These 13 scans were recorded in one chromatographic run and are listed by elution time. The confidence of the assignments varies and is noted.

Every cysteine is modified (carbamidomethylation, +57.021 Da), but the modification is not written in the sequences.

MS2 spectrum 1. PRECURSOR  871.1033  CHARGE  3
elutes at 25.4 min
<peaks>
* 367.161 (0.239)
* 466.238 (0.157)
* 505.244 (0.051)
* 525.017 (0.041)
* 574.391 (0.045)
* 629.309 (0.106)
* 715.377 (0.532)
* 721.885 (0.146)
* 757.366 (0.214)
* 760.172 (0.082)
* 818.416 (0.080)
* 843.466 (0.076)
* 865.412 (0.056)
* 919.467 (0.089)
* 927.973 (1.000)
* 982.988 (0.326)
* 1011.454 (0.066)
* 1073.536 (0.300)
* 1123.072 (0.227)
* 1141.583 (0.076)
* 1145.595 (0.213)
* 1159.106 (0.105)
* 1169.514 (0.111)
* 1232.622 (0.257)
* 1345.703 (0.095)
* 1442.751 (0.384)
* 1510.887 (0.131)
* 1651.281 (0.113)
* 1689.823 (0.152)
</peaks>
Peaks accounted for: 927.97: y18++, 715.38: y6+, 1442.75: y13+, 982.99: y19-H2O++, 1073.54: y20++, 1232.62: y11+, 1123.07: y21++, 757.37: b7+, 1145.60: y10+, 466.24: b5+, 721.89: y13++, 1169.51: b12+, 629.31: b6+, 1345.70: y12+, 919.47: y18-NH3++, 818.42: y23+++, 843.47: y7+, 865.41: precursor-NH3+++, 505.24: y4+
Best match: ASHAVYQPNGGSPISSTNKPISENR (90%)
Chemical formula: C110H175N35O39
Mass error: +3.6 ppm
Cleavages seen: 12 of 24

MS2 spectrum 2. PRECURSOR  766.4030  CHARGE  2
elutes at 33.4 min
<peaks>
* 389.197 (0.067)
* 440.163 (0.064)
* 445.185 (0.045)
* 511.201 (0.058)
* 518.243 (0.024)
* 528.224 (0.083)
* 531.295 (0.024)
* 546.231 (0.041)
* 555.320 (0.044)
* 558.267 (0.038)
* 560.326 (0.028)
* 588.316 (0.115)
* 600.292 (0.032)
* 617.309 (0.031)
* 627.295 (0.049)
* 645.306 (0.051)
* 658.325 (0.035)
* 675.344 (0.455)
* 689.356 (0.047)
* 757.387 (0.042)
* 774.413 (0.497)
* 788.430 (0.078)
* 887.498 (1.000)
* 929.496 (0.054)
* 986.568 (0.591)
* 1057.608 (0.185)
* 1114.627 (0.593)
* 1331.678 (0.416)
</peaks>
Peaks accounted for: 887.50: y8+, 1114.63: y11+, 986.57: y9+, 774.41: y7+, 675.34: y6+, 1331.68: y13+, 1057.61: y10+, 588.32: y5+, 528.22: b6-H2O+, 645.31: b7+, 627.30: b7-H2O+, 546.23: b6+, 658.33: y6-NH3+, 617.31: a7+, 518.24: a6+, 531.30: y4+
Best match: SLGCGAVLVSGNELR (99%)
Chemical formula: C63H110N20O22S
Mass error: +5.9 ppm
Cleavages seen: 9 of 14

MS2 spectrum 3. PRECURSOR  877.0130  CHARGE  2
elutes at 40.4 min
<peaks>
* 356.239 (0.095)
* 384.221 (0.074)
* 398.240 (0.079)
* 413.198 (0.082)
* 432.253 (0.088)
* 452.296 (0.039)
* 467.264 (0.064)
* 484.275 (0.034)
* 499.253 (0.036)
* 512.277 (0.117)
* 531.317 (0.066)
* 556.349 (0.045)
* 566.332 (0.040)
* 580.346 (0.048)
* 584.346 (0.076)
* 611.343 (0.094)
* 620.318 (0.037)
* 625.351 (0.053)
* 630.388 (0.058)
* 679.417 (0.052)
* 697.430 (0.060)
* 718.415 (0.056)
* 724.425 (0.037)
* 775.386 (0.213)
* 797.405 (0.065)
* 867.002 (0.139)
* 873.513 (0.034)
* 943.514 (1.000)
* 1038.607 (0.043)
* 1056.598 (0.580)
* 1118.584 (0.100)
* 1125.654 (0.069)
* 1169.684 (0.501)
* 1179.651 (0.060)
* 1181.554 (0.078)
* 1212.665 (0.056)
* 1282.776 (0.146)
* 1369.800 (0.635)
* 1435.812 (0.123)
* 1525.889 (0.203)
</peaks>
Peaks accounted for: no assignments
Best match: unassigned

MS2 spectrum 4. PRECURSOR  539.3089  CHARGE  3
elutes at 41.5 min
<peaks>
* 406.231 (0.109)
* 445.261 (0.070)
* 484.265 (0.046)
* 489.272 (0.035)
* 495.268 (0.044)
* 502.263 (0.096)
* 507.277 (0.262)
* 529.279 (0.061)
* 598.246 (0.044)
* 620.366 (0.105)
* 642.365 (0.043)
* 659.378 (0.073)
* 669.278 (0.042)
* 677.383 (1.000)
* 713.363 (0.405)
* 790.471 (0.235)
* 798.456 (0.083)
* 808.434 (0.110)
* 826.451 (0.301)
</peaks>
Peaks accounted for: 677.38: y7+, 713.36: b7+, 826.45: b8+, 507.28: y5+, 790.47: y8+, 808.43: b8-H2O+, 406.23: y4+, 620.37: y6+, 502.26: b5+, 798.46: a8+, 659.38: y7-H2O+, 484.27: b5-H2O+, 489.27: y5-H2O+
Best match: SPLFGPNLLGITTGTK (90%)
Chemical formula: C74H122N18O22
Mass error: +4.2 ppm
Cleavages seen: 7 of 15

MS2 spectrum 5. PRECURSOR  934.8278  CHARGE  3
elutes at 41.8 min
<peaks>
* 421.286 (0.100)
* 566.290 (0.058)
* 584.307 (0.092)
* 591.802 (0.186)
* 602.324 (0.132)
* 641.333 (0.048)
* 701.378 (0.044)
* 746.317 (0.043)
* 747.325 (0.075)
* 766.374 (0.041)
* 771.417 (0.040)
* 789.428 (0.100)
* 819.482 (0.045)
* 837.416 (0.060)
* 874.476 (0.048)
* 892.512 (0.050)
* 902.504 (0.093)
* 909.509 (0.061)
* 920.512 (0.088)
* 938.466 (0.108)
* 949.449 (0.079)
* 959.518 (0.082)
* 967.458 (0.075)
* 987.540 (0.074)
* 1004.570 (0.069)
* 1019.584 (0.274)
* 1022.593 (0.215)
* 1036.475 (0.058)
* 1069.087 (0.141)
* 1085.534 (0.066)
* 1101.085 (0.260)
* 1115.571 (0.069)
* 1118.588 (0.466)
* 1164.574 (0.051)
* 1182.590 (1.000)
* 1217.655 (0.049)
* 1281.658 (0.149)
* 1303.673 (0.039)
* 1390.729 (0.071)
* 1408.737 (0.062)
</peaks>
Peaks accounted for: 1182.59: y11+, 1118.59: y11-CH4SO+, 1101.09: y21++, 1022.59: b10+, 591.80: y11++, 1281.66: y12+, 1069.09: y21-CH4SO++, 938.47: y9+, 421.29: internal-LPPL, 584.31: b6-H2O+, 1390.73: b14-H2O+, 1085.53: y10+, 1408.74: b14+, 909.51: b9+, 837.42: y8+, 1164.57: y11-H2O+, 1217.66: b12-NH3+, 641.33: y12++, 766.37: y7+
Best match: ATTTNLPPLLPDSSIVPFTAM(+15.99)QSAVSK (90%)
Chemical formula: C124H204N30O41S
Mass error: +3.4 ppm
Cleavages seen: 10 of 26

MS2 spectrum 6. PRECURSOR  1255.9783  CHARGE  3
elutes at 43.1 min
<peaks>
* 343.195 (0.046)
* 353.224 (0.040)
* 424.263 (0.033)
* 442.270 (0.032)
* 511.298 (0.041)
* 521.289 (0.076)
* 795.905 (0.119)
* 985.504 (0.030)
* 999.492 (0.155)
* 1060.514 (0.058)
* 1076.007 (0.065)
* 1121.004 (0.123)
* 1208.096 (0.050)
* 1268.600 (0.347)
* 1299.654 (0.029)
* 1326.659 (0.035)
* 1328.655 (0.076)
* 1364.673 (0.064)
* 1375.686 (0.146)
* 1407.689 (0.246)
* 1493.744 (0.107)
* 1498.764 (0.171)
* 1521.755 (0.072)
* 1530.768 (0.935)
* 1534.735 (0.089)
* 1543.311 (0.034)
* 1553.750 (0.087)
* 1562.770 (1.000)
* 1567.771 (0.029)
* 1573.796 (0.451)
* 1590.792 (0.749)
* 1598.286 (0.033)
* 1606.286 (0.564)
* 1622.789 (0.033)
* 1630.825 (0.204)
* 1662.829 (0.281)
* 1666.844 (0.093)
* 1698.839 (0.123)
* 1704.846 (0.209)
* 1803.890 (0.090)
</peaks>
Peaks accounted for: 1562.77: y28++, 1530.77: y28-CH4SO++, 1590.79: y14+, 1606.29: y29++, 1268.60: y11+, 1662.83: y30++, 1407.69: y25++, 1704.85: y15+, 1630.83: y30-CH4SO++, 999.49: y8+, 1375.69: b27-NH3++, 795.91: y14++, 1493.74: y13+, 1803.89: y16+, 1553.75: y28-H2O++, 521.29: y4+, 1328.66: y23++, 1208.10: y21++, 353.22: b4-H2O+, 424.26: b5-H2O+, 442.27: b5+
Best match: VASIALSPNVSAQIFM(+15.99)GLM(+15.99)VNPPKPGDISYDQFAR (90%)
Chemical formula: C168H265N43O51S2
Mass error: +6.0 ppm
Cleavages seen: 13 of 34
Source protein: Glutamate--glyoxylate aminotransferase 1 (GGAT1, Q9LR30)
Location: 320-354

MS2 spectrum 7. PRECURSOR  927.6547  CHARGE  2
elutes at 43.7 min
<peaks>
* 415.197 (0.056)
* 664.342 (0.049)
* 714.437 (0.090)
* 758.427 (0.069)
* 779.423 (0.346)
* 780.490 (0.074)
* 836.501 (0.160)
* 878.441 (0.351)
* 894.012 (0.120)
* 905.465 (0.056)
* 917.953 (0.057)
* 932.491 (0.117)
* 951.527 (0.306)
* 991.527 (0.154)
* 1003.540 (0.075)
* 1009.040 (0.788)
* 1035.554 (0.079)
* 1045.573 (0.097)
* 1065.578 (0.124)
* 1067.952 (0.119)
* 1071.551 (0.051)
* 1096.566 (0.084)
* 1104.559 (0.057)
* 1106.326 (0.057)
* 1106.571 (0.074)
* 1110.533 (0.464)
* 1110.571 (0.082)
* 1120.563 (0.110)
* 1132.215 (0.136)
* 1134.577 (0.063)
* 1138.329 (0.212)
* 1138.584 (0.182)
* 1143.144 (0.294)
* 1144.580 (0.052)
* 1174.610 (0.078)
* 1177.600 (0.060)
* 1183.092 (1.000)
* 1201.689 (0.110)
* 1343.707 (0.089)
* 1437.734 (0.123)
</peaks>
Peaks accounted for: no assignments
Best match: no reliable match

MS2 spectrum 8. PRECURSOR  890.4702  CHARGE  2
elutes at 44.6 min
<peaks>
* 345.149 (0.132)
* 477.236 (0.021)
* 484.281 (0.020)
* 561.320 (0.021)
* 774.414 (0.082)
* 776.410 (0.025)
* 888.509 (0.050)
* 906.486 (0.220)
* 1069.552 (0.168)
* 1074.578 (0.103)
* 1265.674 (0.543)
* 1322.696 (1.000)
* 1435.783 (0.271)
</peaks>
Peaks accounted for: 1322.70: y11+, 1265.67: y10+, 1435.78: y12+, 906.49: y7+, 1069.55: y8+, 561.32: y4+
Best match: ACLIGPVYPTFWLSR (90%)
Chemical formula: C85H126N20O20S
Mass error: +4.5 ppm
Cleavages seen: 6 of 14

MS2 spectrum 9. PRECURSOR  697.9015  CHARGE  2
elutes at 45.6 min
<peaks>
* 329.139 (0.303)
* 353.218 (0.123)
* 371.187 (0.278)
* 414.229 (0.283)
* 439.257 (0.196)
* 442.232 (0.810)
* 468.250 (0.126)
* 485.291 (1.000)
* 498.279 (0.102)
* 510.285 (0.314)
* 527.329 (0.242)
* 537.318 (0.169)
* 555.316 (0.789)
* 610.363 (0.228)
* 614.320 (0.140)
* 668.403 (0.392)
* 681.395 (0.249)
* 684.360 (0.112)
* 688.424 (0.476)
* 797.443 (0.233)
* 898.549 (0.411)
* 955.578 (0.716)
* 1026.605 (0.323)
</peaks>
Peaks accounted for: no assignments
Best match: unassigned

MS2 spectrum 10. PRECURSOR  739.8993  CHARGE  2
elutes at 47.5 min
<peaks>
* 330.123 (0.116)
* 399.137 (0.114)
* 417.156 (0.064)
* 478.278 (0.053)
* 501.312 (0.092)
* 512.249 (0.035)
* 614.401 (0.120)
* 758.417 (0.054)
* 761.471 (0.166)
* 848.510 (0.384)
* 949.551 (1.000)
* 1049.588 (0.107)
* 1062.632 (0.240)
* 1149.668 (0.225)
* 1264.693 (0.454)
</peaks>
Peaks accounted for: 949.55: y8+, 1264.69: y11+, 848.51: y7+, 1062.63: y9+, 1149.67: y10+, 761.47: y6+, 614.40: y5+, 501.31: y4+
Best match: DVDSLTSFLNLVR (99%)
Chemical formula: C65H107N17O22
Mass error: +4.3 ppm
Cleavages seen: 8 of 12

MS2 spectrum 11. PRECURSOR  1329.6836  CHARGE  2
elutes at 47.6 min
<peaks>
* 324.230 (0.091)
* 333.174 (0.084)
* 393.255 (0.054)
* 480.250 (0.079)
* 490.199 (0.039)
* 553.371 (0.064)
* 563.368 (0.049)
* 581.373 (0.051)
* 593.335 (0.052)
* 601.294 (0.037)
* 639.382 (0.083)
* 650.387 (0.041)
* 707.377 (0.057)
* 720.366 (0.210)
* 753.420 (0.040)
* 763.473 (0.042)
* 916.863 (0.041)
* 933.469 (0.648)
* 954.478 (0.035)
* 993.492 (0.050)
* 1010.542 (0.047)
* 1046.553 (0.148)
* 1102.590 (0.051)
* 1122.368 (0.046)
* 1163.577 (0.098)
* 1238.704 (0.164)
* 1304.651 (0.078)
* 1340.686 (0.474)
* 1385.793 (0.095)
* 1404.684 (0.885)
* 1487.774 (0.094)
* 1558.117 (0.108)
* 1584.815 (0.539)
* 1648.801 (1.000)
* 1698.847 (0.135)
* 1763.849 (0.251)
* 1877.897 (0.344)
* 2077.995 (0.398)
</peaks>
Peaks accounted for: 1648.80: y14+, 1404.68: y12+, 933.47: y8+, 1584.82: y14-CH4SO+, 1340.69: y12-CH4SO+, 2078.00: y18+, 1877.90: y16+, 1046.55: y9+, 1698.85: y15-CH4SO+, 324.23: internal-LPL, 333.17: y3+, 480.25: y4+, 553.37: a6+, 707.38: y6+, 593.34: y5+, 581.37: b6+, 1010.54: b10+, 763.47: b8-H2O+, 650.39: b7-H2O+
Best match: GSLPLLSLDNPFPM(+15.99)NLPENLFGEK (90%)
Chemical formula: C121H188N28O37S
Mass error: +4.3 ppm
Cleavages seen: 10 of 23
Source protein: Protein TAB2 homolog, chloroplastic (ATAB2, Q9SFB3)
Location: 208-231

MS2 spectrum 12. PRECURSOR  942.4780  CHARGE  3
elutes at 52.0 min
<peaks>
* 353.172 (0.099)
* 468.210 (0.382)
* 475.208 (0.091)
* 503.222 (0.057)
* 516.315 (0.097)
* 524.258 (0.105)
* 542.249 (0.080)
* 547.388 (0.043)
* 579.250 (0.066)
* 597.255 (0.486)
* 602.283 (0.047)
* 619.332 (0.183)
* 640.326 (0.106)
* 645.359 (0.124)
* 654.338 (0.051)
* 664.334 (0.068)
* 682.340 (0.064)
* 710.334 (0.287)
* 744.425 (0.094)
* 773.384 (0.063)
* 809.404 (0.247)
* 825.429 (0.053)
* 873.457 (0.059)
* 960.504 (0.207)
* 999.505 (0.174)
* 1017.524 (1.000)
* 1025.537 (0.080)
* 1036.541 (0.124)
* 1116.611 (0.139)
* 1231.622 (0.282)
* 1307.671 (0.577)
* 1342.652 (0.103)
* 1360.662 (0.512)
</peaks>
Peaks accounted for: 1017.52: y9+, 1360.66: y12+, 597.26: b6+, 468.21: b5+, 710.33: b7+, 1231.62: y11+, 809.40: b8+, 960.50: y8+, 999.51: y9-H2O+, 1036.54: b10+, 645.36: y5+, 1342.65: y12-H2O+, 516.32: y4+, 744.43: y6+, 579.25: b6-H2O+, 682.34: a7+
Best match: (-17.03)-QLGADEIVQVTTNLEDVGSEVEQIQK (99%)
Chemical formula: C120H197N31O47
Mass error: +5.1 ppm
Cleavages seen: 12 of 25
Source protein: Sorbitol dehydrogenase (SDH, Q9FJ95)
Location: 224-249

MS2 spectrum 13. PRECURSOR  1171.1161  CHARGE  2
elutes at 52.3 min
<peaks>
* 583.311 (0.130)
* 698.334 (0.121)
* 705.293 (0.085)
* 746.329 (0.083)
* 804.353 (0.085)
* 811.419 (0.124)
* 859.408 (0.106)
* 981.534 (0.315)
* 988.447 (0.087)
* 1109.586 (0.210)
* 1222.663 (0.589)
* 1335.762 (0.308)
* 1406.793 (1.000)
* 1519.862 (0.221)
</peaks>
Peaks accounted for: 1406.79: y13+, 1222.66: y11+, 981.53: y9+, 1335.76: y12+, 1519.86: y14+, 1109.59: y10+, 583.31: y5+, 811.42: y7+, 698.33: y6+, 988.45: b9-H2O+, 804.35: b7-H2O+
Best match: LFSETDEIALLQGIIDFTSTK (90%)
Chemical formula: C106H169N23O36
Mass error: +3.2 ppm
Cleavages seen: 9 of 20

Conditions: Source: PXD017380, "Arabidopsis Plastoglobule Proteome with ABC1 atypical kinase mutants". The sample under study is from Arabidopsis thaliana. Recorded for this sample: strain: Col-0; time: 2.5 weeks growth; medium: soil, 16 hour photoperiod. Peptides were generated by digestion with trypsin. Recorded on Q Exactive.